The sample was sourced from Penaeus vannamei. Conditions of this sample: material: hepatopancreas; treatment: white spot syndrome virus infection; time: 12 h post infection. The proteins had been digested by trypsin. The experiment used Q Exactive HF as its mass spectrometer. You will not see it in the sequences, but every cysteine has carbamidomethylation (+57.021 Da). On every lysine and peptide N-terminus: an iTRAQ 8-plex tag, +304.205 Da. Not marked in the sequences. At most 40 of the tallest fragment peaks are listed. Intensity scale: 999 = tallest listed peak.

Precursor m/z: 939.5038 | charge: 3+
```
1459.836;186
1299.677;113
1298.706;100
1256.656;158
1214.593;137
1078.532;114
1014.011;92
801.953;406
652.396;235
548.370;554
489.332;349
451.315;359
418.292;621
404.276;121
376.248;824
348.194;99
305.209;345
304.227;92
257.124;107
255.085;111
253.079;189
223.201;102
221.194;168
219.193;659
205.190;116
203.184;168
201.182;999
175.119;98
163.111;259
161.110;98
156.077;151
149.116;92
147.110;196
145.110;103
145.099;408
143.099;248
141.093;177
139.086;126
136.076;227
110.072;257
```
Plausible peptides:
1. ALYFEGNN[+0.9840]GEIIREDEIPK (probable, 90%)
PTMs: deamidation on N8
Theoretical neutral mass: 2815.4853 Da
Intensity explained: 33%
Bond coverage: 8 of 18
From protein: Elongation factor G, mitochondrial (C7M84_002474, A0A3R7PPR6)
Position in protein: 215-233
Taxon: Penaeus vannamei
Observed mass: 2815.490 Da
Order not fixed by the main ion series: F4-N8, G9-D15
Identified fragments:
451.315  y1
548.370  y2
801.953  y11(2+)
376.248  b1
489.332  b2
652.396  b3
1214.593  b8
1014.011  b15(2+)
1078.532  b16(2+)
136.076  imm. Y